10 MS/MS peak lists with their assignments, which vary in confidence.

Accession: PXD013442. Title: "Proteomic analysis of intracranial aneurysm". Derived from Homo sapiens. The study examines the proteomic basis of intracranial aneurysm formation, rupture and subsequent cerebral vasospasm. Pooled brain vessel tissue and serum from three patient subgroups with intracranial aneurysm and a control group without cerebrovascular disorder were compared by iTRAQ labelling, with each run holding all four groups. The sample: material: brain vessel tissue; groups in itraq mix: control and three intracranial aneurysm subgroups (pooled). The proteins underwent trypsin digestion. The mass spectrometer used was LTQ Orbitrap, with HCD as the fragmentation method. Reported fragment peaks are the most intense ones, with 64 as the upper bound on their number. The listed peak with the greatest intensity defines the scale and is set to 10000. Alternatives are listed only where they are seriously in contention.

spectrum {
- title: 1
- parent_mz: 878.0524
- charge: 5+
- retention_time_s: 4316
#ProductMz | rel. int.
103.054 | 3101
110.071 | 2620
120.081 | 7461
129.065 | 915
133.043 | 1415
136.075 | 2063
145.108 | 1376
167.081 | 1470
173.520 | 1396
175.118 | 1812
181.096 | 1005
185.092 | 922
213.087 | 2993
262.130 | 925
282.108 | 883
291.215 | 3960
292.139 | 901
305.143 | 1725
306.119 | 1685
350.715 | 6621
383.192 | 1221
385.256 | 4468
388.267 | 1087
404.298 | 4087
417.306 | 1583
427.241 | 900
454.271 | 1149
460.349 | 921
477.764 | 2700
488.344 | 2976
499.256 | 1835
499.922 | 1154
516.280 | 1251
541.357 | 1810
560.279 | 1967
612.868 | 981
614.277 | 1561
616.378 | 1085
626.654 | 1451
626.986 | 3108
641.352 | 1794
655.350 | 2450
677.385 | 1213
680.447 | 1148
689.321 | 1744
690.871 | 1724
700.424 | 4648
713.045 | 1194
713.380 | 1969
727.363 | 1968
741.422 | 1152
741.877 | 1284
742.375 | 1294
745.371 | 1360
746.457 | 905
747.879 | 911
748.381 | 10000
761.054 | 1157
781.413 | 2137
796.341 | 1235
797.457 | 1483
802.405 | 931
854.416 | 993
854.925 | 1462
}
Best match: (+144.10)-K(+144.10)APDAGGC(+71.04)LHADPDLGVLC(+57.02)PTGC(+57.02)QLQEALLQQERPIR
Confidence: unlikely
Peak annotations: b12 2+ 748.381 | b4 2+ 350.715 | b4 700.424 | y3 385.256 | b16 3+ 13C 626.986 | b2 488.344 | imm. H 110.071 | b10 2+ 655.350 | y18 3+ 13C 713.380 | b12 3+ 499.256 | y1 175.118 | y4 541.357 | b11 2+ 690.871 | b1 417.306 | y13 2+ 797.457 | b14 2+ 13C 854.925 | b16 3+ 626.654 | imm. C(cam) 133.043 | tag ion 145.108 | int(PDLG) 383.192 | y18 3+ 713.045 | b14 2+ 854.416 | a2 460.349

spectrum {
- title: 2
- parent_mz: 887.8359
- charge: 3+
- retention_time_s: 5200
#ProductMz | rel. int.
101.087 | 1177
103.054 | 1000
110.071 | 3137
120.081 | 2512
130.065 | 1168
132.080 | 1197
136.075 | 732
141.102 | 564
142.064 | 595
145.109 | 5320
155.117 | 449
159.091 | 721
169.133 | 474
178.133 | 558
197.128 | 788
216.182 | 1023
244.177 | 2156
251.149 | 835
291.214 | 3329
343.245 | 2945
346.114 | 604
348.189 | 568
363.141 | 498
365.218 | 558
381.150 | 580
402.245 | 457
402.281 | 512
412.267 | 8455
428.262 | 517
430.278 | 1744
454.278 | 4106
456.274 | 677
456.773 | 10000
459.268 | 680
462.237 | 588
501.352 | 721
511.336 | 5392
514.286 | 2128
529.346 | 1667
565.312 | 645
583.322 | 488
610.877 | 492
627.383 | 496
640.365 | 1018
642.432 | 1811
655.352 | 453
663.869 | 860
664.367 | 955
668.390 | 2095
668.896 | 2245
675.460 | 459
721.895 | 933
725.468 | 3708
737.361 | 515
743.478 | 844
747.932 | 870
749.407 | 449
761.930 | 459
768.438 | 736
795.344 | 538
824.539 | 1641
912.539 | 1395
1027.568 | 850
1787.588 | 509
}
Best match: (+144.10)-VVSVLTVLHQDWLN(+0.98)GK(+144.10)EYK(+144.10)
Confidence: probable
Peak annotations: y5 2+ 456.773 | b3-H2O 412.267 | b4-H2O 511.336 | tag ion 145.109 | y2 454.278 | b6-H2O 725.468 | y1 291.214 | imm. H 110.071 | b2 343.245 | b11 2+ 13C 668.896 | b1 244.177 | y6 2+ 514.286 | b11 2+ 668.390 | b5 642.432 | b3 430.278 | b4 529.346 | b7-H2O 824.539 | y5 912.539 | a1 216.182 | y8 2+ 13C 664.367 | y8 2+ 663.869 | y6 1027.568 | b6 743.478 | int(LH) 251.149 | imm. Y 136.075 | a4 501.352 | imm. W 159.091 | int(GK(+144.10)E) 459.268 | y3-H2O 565.312 | int(HQD) 381.150 | y4 2+ 428.262 | a3 402.281 | b10 2+ 610.877 | y3 583.322 | int(K(+144.10)E) 402.245 | y8-NH3 2+ 655.352

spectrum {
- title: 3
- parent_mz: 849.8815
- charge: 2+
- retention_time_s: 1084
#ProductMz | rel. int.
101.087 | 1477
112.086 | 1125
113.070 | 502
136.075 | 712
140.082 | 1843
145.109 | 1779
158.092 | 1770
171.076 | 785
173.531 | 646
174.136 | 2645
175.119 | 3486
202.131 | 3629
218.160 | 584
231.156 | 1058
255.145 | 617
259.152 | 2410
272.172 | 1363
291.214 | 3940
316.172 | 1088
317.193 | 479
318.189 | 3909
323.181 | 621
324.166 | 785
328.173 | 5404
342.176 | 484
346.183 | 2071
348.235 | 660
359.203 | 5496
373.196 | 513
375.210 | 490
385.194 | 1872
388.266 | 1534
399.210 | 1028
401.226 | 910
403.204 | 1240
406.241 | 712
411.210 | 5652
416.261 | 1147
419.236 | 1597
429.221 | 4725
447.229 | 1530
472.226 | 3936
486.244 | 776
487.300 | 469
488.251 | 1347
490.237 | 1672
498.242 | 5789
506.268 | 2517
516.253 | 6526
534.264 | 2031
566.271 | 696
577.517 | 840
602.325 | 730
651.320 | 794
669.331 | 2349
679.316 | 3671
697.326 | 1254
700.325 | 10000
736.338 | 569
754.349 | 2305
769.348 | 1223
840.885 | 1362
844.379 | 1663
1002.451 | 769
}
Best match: (+144.10)-GGSTSYGTGSE(-18.01)TESPR
Confidence: possible
Also possible: (+144.10)-GGSTSYGTGS(-18.01)ETESPR (unlikely); (+144.10)-GGSTSYGTGSET(-18.01)ESPR (unlikely); (+144.10)-GGSTSYGTGSETE(-18.01)SPR (unlikely)
The fragments leave the site open.
Peak annotations for the first candidate: y6 700.325 | b5-H2O 516.253 | y3 359.203 | b3-H2O 328.173 | b4-H2O 429.221 | a3 318.189 | b6-H2O 679.316 | b1 202.131 | y1 175.119 | a1 174.136 | a5 506.268 | b2 259.152 | a6 669.331 | b7 754.349 | b3 346.183 | b5 534.264 | tag ion 145.109 | y1-NH3 158.092 | y8 844.379 | a4 419.236 | b4 447.229 | y2 272.172 | p-H2O 2+ 840.885 | y4 488.251 | b6 697.326 | y7-H2O 769.348 | imm. R-NH3 112.086 | a2 231.156 | y10 1002.451 | imm. Y 136.075 | y2-NH3 255.145 | b7-H2O 736.338 | y3-NH3 342.176

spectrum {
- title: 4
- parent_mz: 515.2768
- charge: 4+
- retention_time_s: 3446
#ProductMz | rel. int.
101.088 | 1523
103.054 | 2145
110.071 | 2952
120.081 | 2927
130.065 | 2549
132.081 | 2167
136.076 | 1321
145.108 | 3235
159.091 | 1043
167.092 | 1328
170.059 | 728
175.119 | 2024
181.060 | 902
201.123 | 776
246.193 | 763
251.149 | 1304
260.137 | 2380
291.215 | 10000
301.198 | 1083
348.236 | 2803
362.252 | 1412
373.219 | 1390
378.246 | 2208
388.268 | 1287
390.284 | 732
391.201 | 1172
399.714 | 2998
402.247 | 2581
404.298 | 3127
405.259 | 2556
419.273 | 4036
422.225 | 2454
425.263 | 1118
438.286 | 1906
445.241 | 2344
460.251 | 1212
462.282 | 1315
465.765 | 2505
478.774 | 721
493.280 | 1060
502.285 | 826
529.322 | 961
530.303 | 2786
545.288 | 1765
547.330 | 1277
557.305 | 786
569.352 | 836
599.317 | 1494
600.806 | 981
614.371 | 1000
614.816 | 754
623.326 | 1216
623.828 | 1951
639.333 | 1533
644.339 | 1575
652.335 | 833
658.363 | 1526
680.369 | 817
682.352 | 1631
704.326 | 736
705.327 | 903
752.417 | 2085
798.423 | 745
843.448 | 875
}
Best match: (+144.10)-DLPETLNELHLD(-18.01)HNK(+144.10)
Confidence: probable
Peak annotations: y1 291.215 | tag ion 145.108 | imm. H 110.071 | y2 405.259 | y13 4+ 422.225 | b1 260.137 | y6 2+ 445.241 | y5 752.417 | b5-H2O 682.352 | y4 639.333 | b4 599.317 | b2 373.219 | y9 2+ 623.326 | int(ELHL) 493.280 | y13 2+ 843.448 | y8-H2O 2+ 557.305 | y9-NH3 2+ 614.816

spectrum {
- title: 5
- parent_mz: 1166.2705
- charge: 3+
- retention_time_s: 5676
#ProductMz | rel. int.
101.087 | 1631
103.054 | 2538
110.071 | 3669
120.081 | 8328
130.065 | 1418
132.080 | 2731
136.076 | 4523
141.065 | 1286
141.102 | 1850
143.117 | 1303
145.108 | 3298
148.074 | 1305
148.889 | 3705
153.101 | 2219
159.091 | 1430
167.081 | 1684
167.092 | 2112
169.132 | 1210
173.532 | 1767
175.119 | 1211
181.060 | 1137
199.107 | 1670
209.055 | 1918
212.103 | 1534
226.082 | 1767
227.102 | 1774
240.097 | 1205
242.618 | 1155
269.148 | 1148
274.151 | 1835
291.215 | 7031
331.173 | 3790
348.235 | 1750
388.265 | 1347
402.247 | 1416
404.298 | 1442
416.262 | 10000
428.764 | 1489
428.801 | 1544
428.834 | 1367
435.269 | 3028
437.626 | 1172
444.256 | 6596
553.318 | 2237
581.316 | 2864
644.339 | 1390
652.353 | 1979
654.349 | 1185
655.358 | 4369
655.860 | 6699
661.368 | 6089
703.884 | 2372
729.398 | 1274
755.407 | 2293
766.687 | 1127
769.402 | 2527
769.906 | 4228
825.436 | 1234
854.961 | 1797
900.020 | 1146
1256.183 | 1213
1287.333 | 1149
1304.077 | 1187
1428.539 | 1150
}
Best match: (+144.10)-EGIHAQQK(+144.10)EPMIGVNQELAYFYPELFR selected as M+1
Confidence: probable
Peak annotations: a3 416.262 | imm. F 120.081 | b9 2+ 13C 655.860 | b3 444.256 | y5 661.368 | imm. Y 136.076 | b9 2+ 655.358 | b11 2+ 13C 769.906 | b2 331.173 | imm. H 110.071 | tag ion 145.108 | y3 435.269 | b4 581.316 | b11 2+ 769.402 | b10 2+ 703.884 | a4 553.318 | b5 652.353 | b1 274.151 | int(EP) 227.102 | int(EP-CO) 199.107 | int(K(+144.10)E) 402.247 | y5-NH3 644.339 | y1 175.119

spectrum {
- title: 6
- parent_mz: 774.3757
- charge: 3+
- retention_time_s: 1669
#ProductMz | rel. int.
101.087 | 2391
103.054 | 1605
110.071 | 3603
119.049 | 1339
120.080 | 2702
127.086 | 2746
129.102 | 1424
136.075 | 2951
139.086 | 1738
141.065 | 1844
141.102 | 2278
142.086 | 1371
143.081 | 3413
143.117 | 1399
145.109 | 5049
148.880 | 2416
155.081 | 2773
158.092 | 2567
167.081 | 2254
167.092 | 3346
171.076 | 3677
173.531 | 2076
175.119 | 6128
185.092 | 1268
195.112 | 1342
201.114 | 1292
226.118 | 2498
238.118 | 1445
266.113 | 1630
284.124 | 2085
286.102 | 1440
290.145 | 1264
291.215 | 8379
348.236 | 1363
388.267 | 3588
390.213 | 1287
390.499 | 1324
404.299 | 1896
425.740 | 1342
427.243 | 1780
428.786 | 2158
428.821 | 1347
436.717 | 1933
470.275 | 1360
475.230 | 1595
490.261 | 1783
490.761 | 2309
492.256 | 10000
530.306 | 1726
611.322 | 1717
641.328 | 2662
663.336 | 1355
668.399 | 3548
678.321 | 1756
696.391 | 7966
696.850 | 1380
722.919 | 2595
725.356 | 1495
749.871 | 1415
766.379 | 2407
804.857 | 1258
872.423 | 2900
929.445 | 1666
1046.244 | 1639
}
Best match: (+144.10)-RGPP(+15.99)GAPGEMGPQGPPGEP(+15.99)GFR
Confidence: unlikely
Peak annotations: y4 492.256 | b6 696.391 | y1 175.119 | tag ion 145.109 | a6 668.399 | y8 872.423 | imm. F 120.080 | y1-NH3 158.092 | int(GAP) 226.118 | int(PGE) 284.124 | y8 2+ 436.717 | b9 2+ 490.261 | y6 678.321 | y9 929.445 | int(PGE-H2O) 266.113 | y4-NH3 475.230 | b14 2+ 725.356 | y4-NH3 2+ 238.118 | b13 2+ 696.850 | b8 2+ 425.740 | y16-NH3 2+ 804.857

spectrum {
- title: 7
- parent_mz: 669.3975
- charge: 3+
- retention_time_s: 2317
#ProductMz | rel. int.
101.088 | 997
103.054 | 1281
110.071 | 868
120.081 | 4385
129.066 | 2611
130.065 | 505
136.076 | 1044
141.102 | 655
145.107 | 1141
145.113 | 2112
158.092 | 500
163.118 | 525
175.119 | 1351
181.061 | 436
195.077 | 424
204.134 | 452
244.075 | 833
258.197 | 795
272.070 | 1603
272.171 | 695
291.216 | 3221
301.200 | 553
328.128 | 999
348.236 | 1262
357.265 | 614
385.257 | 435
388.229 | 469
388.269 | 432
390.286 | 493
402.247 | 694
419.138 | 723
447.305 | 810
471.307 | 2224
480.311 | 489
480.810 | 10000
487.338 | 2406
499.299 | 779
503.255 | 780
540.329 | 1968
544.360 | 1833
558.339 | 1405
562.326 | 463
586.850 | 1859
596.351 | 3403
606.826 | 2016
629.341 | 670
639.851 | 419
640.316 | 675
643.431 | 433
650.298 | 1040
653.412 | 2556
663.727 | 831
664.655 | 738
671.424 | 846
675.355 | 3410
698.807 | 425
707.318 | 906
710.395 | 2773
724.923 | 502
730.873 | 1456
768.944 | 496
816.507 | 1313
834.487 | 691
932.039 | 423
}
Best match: (+144.10)-LVNSLYPD(+57.02)GSK(+144.10)PVK(+144.10)
Confidence: possible
Peak annotations: y1 291.216 | b5-H2O 653.412 | y3 487.338 | b3 471.307 | b4-H2O 540.329 | y8 2+ 586.850 | b4 558.339 | imm. Y 136.076 | b5 671.424 | p-NH3 3+ 663.727 | b1 258.197 | b6 834.487 | b2 357.265 | y10 2+ 724.923 | y2 390.286 | a5 643.431

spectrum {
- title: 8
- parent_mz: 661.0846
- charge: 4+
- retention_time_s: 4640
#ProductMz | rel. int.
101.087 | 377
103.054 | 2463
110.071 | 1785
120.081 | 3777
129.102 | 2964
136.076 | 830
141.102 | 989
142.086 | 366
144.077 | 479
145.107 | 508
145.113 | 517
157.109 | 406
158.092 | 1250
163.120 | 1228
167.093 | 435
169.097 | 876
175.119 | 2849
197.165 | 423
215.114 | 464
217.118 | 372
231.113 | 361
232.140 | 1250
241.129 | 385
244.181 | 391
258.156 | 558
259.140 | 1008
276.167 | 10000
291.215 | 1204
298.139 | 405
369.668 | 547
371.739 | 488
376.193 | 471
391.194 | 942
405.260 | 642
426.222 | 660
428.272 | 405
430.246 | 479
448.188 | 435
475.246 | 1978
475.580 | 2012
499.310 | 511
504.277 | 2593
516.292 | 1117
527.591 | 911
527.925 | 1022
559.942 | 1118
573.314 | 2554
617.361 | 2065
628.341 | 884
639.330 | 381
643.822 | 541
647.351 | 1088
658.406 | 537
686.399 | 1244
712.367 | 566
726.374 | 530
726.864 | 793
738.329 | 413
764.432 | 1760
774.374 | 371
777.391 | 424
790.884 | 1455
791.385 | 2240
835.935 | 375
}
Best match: (+144.10)-VSGQGLH(+57.02)EGHTFEPAEFIIDTR
Confidence: unlikely
Also possible: (+144.10)-VSGQGLHEGH(+57.02)TFEPAEFIIDTR (unlikely); (+144.10)-VSGQGLHE(+57.02)GHTFEPAEFIIDTR (unlikely); (+144.10)-VSGQGLHEGHTFE(+57.02)PAEFIIDTR (unlikely)
The fragments leave the site open.
Peak annotations for the first candidate: y2 276.167 | imm. F 120.081 | y1 175.119 | y4 504.277 | b5 573.314 | b13 2+ 13C 791.385 | y5 617.361 | imm. H 110.071 | y6 764.432 | b13 2+ 790.884 | y1-NH3 158.092 | b6 686.399 | b14 3+ 559.942 | b4 516.292 | b13 3+ 13C 527.925 | y2-NH3 259.140 | int(PA-CO) 141.102 | y3 391.194 | b13 3+ 527.591 | int(PA) 169.097 | y2-H2O 258.156 | b11-H2O 2+ 643.822 | a6 658.406 | y1-H2O 157.109 | int(EPA) 298.139 | b1 244.181

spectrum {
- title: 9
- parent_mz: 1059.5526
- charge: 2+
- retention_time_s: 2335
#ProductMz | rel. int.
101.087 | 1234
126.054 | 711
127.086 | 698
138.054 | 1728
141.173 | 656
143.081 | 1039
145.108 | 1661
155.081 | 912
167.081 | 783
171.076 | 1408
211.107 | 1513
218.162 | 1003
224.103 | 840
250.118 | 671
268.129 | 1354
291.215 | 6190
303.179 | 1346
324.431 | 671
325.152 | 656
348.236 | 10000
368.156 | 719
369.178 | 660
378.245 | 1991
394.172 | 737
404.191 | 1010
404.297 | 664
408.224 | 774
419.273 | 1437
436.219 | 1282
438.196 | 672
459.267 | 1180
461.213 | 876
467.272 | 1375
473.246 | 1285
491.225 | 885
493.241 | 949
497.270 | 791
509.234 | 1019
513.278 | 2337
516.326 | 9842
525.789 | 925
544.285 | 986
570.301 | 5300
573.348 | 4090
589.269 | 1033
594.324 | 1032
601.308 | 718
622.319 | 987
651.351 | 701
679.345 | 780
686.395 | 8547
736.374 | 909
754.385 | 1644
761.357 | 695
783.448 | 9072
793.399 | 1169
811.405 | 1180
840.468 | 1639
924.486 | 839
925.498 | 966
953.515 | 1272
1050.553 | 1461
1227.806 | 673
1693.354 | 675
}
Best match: (+144.10)-TGPP(+15.99)GPSGISGPP(+15.99)GPP(+15.99)GPAGK(+144.10)
Confidence: likely
Peak annotations: y2 348.236 | y4 516.326 | y7 783.448 | y6 686.395 | y1 291.215 | b5 570.301 | y5 573.348 | b4 513.278 | tag ion 145.108 | b7 754.385 | y8 840.468 | int(PP(+15.99)) 211.107 | y3 419.273 | int(P(+15.99)G) 171.076 | int(GPP(+15.99)) 268.129 | b2 303.179 | int(PP(+15.99)GPA) 436.219 | y9 953.515 | b8 811.405 | b8-H2O 793.399 | int(P(+15.99)G-CO) 143.081 | int(PP(+15.99)GPSG) 509.234 | a1 218.162 | int(PP(+15.99)GPAG) 493.241 | y10 2+ 525.789 | int(GP) 155.081 | b7-H2O 736.374 | b9 924.486 | int(GP-CO) 127.086 | int(P(+15.99)GPP(+15.99)G) 438.196 | int(GPP(+15.99)G) 325.152

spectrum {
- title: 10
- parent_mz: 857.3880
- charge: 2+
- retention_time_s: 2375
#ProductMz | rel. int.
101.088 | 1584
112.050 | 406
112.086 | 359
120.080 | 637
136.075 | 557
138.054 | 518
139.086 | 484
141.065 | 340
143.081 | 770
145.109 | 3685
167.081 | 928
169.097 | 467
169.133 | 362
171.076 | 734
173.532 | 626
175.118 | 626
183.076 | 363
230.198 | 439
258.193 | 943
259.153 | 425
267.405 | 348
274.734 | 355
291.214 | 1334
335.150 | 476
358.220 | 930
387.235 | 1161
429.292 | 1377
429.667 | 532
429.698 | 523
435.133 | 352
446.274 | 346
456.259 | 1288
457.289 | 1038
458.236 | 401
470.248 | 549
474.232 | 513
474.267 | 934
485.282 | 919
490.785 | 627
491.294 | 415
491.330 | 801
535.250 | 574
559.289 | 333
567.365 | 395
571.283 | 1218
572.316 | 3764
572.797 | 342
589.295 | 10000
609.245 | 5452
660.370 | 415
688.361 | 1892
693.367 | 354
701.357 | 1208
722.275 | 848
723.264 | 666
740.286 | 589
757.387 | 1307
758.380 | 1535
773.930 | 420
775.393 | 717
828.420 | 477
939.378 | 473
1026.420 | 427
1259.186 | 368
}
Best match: (+144.10)-LESDVSAQME(-18.01)YC(+57.02)R
Confidence: probable
Peak annotations: b4 589.295 | y4 609.245 | tag ion 145.109 | b5 688.361 | b6-H2O 757.387 | b3-H2O 456.259 | b4-H2O 571.283 | b2 387.235 | b1 258.193 | b3 474.267 | y5-H2O 722.275 | b6 775.393 | y5-NH3 723.264 | y1 175.118 | y5 740.286 | imm. Y 136.075 | b7-H2O 828.420 | y2 335.150 | y7 939.378 | a1 230.198 | y8 1026.420 | a5 660.370 | imm. R-NH3 112.086 | int(E(-18.01)YC(+57.02)) 435.133 | a3 446.274